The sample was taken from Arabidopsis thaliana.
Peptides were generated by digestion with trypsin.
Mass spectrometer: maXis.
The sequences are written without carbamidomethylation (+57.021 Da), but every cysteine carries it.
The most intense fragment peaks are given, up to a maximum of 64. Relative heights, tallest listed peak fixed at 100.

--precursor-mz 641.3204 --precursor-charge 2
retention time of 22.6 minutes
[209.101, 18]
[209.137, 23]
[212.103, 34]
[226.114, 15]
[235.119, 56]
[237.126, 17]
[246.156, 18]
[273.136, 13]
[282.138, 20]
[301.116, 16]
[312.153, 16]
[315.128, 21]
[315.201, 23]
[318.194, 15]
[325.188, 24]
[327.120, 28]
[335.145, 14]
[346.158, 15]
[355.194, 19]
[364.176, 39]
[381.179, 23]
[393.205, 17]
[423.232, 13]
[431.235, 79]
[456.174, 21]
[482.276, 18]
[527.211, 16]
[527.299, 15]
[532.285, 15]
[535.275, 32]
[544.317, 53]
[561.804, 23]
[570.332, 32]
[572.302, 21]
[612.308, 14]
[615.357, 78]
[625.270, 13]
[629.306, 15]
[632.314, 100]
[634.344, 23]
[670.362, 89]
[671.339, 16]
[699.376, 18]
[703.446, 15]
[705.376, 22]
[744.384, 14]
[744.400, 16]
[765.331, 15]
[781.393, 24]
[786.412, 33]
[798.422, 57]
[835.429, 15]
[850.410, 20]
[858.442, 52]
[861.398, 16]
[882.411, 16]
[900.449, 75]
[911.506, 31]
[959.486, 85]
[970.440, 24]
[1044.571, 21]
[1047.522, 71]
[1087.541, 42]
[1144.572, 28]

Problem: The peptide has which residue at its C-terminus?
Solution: R, arginine.

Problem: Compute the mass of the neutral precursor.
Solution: 1280.626 Da [(m/z − 1.00728) × 2].

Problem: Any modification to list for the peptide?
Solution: The answer is no.

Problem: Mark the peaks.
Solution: 632.314: p-H2O++; 900.449: y8+; 1047.522: y9+; 235.119: b2+; 364.176: b3-H2O+; 786.412: y7+; 570.332: y5+; 1144.572: y10+; 325.188: internal-PLN; 699.376: y6+; 482.276: y4-NH3+; 765.331: b7-H2O+

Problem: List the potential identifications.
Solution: HPFNSEAPLNR
Certainty: high

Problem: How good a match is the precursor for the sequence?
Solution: theoretical_mz=641.3204; error=0.0 ppm.